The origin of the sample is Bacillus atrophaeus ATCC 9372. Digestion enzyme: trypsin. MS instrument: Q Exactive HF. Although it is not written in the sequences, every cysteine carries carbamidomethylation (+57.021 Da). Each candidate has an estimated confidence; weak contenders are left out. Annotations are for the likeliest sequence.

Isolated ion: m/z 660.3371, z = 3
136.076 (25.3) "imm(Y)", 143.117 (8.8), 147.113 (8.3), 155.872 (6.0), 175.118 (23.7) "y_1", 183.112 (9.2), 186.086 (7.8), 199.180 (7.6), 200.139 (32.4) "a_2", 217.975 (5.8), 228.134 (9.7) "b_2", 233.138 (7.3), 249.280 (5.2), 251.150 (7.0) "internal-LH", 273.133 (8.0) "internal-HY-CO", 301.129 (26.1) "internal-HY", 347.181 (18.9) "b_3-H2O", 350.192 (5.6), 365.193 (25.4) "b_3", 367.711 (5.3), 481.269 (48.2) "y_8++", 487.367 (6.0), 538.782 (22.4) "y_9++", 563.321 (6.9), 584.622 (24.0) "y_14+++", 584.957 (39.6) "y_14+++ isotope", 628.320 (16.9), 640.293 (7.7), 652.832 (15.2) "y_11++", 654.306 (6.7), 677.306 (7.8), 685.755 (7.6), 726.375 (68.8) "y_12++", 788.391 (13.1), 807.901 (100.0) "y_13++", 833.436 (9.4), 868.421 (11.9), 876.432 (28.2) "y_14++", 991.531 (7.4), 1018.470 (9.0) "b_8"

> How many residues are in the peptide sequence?
16 residues in total.

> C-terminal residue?
R, that is, arginine.

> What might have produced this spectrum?
NLHYFIDDLNQFAGRR [confident, 99%]